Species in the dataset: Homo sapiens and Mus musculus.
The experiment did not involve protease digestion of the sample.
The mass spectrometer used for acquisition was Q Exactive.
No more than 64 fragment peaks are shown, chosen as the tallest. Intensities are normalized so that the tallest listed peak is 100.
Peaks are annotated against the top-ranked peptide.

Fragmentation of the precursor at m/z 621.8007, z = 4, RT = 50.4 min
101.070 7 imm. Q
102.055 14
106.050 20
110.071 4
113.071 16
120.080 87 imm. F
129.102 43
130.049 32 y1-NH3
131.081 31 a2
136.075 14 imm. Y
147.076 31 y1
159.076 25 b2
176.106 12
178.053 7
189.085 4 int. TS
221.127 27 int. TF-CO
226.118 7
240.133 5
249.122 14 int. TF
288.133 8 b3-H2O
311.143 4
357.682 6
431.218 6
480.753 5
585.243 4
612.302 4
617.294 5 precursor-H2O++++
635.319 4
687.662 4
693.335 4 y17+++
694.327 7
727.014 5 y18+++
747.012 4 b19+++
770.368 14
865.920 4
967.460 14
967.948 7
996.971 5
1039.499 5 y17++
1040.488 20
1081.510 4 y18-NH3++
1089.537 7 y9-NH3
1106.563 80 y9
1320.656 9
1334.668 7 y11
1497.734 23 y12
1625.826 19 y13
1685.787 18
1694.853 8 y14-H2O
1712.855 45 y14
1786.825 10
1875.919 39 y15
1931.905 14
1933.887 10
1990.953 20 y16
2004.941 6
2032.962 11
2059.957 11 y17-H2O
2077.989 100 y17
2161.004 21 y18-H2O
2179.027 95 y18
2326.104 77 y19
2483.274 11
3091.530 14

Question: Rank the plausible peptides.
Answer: GTFTSDYSKYLDSRRAQDFVQ
Estimated probability: 99%